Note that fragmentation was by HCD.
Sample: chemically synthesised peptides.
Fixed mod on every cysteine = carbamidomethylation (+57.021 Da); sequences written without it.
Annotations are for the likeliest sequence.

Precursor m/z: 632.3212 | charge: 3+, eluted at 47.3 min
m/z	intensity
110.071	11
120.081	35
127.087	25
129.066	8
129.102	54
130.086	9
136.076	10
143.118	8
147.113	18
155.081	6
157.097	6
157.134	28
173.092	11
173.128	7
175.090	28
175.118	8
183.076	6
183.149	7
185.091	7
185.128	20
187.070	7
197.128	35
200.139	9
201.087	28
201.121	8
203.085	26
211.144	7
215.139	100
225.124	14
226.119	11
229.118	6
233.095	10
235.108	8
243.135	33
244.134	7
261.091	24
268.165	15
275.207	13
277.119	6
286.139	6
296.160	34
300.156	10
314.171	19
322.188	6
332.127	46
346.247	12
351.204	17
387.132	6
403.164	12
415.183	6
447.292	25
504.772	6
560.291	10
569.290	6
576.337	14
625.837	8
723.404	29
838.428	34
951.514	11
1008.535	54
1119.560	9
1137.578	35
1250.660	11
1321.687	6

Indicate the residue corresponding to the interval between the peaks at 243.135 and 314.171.
The gap is 71.036, which matches alanine (A), residue mass 71.037.

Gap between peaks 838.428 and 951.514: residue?
The difference is 113.086, which corresponds to leucine or isoleucine (L/I), residue mass 113.084.

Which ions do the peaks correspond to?
imm F (120.081), y1-H2O (129.102), y1-NH3 (130.086), y1 (147.113), internal-TA-H2O (155.081), internal-LA-CO (157.134), internal-TA (173.092), internal-AM-CO (175.090), internal-EA-H2O (183.076), internal-LA (185.128), internal-EG (187.070), internal-AK (200.139), internal-EA (201.087), internal-LD-CO (201.121), internal-AM (203.085), a2 (215.139), b2-H2O (225.124), internal-LD (229.118), internal-ME-CO (233.095), b2 (243.135), internal-ME (261.091), y2 (275.207), internal-FE (277.119), internal-GLD (286.139), b3-H2O (296.160), internal-LEG (300.156), b3 (314.171), internal-AME (332.127), y3 (346.247), internal-AMEA (403.164), internal-EGLD (415.183), y4 (447.292), y9++ (504.772), y10-H2O++ (560.291), y10++ (569.290), y5 (576.337), y11++ (625.837), y6 (723.404), y7 (838.428), y8 (951.514), y9 (1008.535), y10-H2O (1119.560), y10 (1137.578), y11 (1250.660), y12 (1321.687)

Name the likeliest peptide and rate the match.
{"ELAMEALEGLDFETAKK": "confident"}

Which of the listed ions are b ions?
b2 and b3.

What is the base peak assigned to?
What appears at m/z 215.139 is a2, namely the first 2 residues (EL), charge 1+, minus CO.

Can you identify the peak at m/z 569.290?
The peak at m/z 569.290 is y10++: the last 10 residues (EGLDFETAKK), charge 2+.